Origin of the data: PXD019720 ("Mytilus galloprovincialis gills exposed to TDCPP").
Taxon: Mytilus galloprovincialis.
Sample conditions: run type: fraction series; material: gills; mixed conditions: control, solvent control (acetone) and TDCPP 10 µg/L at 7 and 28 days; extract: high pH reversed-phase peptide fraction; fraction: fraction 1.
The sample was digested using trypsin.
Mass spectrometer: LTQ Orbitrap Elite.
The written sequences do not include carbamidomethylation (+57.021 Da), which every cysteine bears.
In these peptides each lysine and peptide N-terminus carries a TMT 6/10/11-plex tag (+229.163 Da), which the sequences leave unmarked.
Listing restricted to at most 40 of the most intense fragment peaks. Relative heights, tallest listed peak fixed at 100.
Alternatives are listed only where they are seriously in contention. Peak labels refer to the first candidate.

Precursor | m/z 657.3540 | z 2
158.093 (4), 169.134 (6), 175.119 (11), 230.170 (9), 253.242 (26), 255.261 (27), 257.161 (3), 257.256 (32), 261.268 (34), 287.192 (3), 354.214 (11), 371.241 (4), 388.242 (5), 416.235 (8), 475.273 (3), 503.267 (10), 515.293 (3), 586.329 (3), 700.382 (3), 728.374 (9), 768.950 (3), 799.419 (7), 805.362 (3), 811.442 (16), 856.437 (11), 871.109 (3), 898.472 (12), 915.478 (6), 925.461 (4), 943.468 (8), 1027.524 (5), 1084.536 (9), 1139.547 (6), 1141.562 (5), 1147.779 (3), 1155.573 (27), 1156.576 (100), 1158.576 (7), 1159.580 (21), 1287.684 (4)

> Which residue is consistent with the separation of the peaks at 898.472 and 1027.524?
Spacing 129.052 -> glutamate (E), residue mass 129.043.

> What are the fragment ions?
811.442 [y8], 898.472 [y9], 354.214 [y3-NH3], 175.119 [y1], 856.437 [b7], 503.267 [b3], 230.170 [intact tag], 728.374 [b5], 416.235 [b2], 943.468 [b8], 799.419 [b6], 915.478 [a8], 388.242 [a2], 1027.524 [y10], 925.461 [b8-H2O], 371.241 [y3], 158.093 [y1-NH3], 475.273 [a3], 586.329 [y6], 287.192 [b1], 515.293 [y5], 700.382 [a5], 257.161 [y2-NH3]

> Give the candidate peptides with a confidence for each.
GESPQAGSPVR, confident, 99%